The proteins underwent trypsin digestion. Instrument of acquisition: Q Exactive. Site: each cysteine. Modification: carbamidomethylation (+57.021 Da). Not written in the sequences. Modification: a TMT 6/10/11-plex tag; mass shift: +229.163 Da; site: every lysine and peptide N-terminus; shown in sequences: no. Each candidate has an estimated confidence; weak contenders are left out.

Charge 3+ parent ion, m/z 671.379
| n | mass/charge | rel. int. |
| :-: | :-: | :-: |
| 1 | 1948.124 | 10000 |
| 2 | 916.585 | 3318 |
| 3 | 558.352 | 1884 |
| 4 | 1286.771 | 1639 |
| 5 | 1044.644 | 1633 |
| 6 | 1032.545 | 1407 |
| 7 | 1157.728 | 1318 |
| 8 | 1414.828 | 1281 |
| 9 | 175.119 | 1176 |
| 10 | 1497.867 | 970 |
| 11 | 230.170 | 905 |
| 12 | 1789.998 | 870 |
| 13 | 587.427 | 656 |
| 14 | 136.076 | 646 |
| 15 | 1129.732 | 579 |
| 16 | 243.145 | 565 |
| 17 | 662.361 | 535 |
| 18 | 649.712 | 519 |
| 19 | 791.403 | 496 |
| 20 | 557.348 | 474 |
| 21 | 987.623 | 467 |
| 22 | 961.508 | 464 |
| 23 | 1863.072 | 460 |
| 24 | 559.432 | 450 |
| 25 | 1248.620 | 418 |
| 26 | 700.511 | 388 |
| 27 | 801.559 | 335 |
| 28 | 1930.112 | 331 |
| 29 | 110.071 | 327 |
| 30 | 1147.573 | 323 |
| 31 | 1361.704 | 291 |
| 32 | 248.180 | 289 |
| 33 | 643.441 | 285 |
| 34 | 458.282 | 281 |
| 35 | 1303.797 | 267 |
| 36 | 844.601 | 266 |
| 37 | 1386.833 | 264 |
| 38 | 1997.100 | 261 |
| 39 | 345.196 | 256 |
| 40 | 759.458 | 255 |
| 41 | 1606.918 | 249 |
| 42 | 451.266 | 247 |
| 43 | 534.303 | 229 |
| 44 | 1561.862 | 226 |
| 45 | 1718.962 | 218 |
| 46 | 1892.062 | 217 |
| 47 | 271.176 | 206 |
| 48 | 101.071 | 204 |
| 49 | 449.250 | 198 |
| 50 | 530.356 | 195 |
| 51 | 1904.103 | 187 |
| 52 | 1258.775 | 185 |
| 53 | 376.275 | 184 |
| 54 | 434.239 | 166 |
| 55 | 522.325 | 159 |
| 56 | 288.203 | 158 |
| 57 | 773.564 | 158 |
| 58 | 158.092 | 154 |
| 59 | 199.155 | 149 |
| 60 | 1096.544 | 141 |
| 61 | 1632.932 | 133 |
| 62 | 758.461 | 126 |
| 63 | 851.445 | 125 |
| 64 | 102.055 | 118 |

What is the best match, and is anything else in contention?
KITDAGIEQM(+15.99)YIR
How sure: near certain, 99%

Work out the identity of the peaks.
175.119: y1 +R, 288.203: y2 +I, 451.266: y3 +Y, 1096.544: y9, 587.427: b1 +K, 700.511: b2 +I, 801.559: b3 +T, 916.585: b4 +D, 987.623: b5 +A, 1044.644: b6 +G, 1157.728: b7 +I, 1286.771: b8 +E, 1414.828: b9 +Q, 1561.862: b10 +M(+15.99), 158.092: y1-NH3, 271.176: y2-NH3, 434.239: y3-NH3, 534.303: y4-CH4SO, 662.361: y5-CH4SO, 791.403: y6-CH4SO, 961.508: y8-CH4SO, 1032.545: y9-CH4SO, 1147.573: y10-CH4SO, 1248.620: y11-CH4SO, 1361.704: y12-CH4SO, 1497.867: b10-CH4SO, 559.432: a1, 773.564: a3, 1129.732: a7, 1258.775: a8, 1386.833: a9, 101.071: imm(Q), 102.055: imm(E), 136.076: imm(Y), 230.170: intact tag

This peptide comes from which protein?
DNA-directed RNA polymerase subunit beta' (rpoC, P0C1T4), residues 879 to 891; number of other genes with the same peptide: 1.

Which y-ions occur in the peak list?
y1, y2, y3 and y9.